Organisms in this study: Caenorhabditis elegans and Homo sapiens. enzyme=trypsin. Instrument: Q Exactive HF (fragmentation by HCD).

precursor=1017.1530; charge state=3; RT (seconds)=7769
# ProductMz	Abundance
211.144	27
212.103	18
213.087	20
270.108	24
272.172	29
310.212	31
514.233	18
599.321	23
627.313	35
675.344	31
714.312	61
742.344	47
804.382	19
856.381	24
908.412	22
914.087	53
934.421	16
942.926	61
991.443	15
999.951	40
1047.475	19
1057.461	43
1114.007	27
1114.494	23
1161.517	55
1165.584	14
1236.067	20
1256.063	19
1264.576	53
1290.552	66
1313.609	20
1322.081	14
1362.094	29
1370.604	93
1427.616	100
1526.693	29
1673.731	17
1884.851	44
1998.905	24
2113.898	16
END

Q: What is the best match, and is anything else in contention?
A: VPIPDGPFIDNPNFVHENNEESQSTPR
Est. probability: 0.99

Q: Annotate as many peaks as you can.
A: 211.144 int PI, 212.103 int NP, 213.087 int PD, 270.108 int PDG, 272.172 y2, 310.212 b3, 514.233 int PDGPF, 627.313 int PDGPFI, 675.344 y6, 714.312 y12^2, 804.382 y7, 934.421 y16-NH3^2, 942.926 y16^2, 991.443 y17-NH3^2, 999.951 y17^2, 1047.475 y9, 1057.461 y18^2, 1114.007 y19^2, 1161.517 y10, 1165.584 b11, 1236.067 y21^2, 1256.063 y22-NH3^2, 1264.576 y22^2, 1290.552 y11, 1322.081 y23^2, 1362.094 y24-NH3^2, 1370.604 y24^2, 1427.616 y12, 1526.693 y13, 1673.731 y14, 1884.851 y16, 1998.905 y17, 2113.898 y18

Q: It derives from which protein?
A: Solute carrier family 12 member 9 (CELE_T04B8.5, Q6A583, Caenorhabditis elegans), residues 20 to 46.

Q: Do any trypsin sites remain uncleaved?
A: No missed sites.

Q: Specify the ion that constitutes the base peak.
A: The ion y12 gives the peak at m/z 1427.616; it corresponds to the last 12 residues (HENNEESQSTPR), charge 1+.

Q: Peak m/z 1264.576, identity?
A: The peak at m/z 1264.576 belongs to y22^2, i.e. the last 22 residues (GPFIDNPNFVHENNEESQSTPR), charge 2+.